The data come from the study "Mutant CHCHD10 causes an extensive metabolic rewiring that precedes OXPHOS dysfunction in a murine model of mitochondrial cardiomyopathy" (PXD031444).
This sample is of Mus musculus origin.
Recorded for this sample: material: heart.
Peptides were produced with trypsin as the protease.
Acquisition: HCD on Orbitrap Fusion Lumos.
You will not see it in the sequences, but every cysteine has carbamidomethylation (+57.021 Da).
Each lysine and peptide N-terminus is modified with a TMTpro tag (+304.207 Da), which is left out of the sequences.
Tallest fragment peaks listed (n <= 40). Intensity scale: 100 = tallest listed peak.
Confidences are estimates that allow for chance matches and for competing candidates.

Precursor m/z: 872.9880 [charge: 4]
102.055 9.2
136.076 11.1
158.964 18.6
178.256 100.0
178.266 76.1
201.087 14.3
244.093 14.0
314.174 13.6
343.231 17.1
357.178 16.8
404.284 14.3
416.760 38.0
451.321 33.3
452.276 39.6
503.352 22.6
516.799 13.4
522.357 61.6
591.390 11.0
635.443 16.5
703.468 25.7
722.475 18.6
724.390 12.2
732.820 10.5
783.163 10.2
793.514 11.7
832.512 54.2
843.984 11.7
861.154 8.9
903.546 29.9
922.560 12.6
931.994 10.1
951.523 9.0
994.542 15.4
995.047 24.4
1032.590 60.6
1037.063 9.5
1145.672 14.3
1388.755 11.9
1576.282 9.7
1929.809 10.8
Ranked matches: {"VVSLEAELQDISSQESKDEASLAK": "almost certain, 99%"}
Bond coverage: 15 of 23 | Protein match: Unconventional myosin-XVIIIa (Myo18a, Q9JMH9) | Species: Mus musculus | Neutral mass: 3487.923 Da
Fragment matches:
  451.321 y1
  522.357 y2
  635.443 y3
  722.475 y4
  793.514 y5
  922.560 y6
  994.542 y13 2+
  404.284 b1
  503.352 b2
  703.468 b4
  832.512 b5
  903.546 b6
  1032.590 b7
  1145.672 b8
  1388.755 b10
  201.087 EA internal
  244.093 QD internal
  314.174 LEA internal
  357.178 LQD internal
  102.055 immonium E
  995.047 y13 2+ isotope